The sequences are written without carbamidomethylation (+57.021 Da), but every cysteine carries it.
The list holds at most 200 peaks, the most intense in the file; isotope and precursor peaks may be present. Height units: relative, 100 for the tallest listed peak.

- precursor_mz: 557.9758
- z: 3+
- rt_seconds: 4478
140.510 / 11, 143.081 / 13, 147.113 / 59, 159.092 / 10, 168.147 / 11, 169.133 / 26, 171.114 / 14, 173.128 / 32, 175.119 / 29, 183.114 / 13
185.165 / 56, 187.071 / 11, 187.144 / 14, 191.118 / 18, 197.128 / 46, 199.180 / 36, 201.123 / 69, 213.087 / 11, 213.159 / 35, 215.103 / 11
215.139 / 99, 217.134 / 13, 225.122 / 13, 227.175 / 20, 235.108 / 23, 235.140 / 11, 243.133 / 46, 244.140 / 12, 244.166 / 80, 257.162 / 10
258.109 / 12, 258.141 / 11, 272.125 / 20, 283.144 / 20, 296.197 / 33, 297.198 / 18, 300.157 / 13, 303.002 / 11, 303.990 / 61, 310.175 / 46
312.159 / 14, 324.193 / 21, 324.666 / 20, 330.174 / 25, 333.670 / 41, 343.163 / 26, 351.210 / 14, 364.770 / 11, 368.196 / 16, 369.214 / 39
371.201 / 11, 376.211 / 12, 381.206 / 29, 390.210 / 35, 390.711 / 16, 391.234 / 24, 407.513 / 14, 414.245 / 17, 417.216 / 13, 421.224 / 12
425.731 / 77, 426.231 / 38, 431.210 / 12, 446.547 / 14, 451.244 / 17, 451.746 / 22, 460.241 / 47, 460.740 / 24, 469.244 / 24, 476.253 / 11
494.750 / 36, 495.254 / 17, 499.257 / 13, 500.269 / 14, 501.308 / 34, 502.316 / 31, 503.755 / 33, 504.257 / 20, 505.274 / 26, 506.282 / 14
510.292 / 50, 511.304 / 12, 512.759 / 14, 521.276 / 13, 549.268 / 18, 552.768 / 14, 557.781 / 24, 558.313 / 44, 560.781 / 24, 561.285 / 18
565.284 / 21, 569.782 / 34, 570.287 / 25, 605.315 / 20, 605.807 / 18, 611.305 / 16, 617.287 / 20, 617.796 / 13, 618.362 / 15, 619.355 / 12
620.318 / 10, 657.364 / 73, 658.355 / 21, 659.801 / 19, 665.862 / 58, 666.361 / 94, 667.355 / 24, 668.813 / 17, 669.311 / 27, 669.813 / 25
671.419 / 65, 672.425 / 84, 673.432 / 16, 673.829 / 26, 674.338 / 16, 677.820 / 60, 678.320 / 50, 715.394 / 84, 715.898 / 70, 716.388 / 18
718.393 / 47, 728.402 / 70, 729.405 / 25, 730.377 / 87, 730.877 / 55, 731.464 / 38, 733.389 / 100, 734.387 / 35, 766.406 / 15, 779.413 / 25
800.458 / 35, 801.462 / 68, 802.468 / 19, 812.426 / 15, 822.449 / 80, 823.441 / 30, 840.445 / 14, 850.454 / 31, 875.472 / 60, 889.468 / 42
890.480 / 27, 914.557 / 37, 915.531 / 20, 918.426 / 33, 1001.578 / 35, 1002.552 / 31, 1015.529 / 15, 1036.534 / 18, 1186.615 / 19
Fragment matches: 147.11 y1 +K | 244.17 y2 +P | 391.23 y3 +F | 505.27 y4 +N | 618.36 y5 +I | 733.39 y6 +D | 889.47 y8 +GV | 665.86 y12 2+ | 715.39 y13 2+ +V | 243.13 b2 +EL | 840.45 b8 | 225.12 b2-H2O | 324.19 b3-H2O | 666.36 b6-H2O | 766.41 b7-NH3 | 822.45 b8-H2O | 823.44 b8-NH3 | 1036.53 b10-H2O | 215.14 a2 | 272.13 GVD internal | 343.16 DIN internal | 506.28 y4 13C | 715.90 y13 2+ 13C | 734.39 y6 13C
Assignment: ELVGREVGVDINFPK (confidence 99%)
Modified residues: none; Elemental formula: C75H122N20O23; Theoretical neutral mass: 1670.8992 Da; Matched intensity: 24%; Bond coverage: 10 of 14; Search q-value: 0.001; Order not shown by the fragments: E1-L2, G4-V7
Apparently also in the isolation window: RVDGHTLASSNTDFAFSLYK, 4+, precursor 558.03. Ions: 310.18 y2 | 371.20 b3 | 510.29 y4 | 565.28 b5 | 657.36 y5 | 728.40 y6 | 779.41 b7 | 850.45 b8 | 875.47 y7

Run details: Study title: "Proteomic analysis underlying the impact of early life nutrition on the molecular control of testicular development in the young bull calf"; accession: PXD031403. The sample is from Bos taurus. For digestion, trypsin was used. Which instrument and fragmentation? Q Exactive and HCD.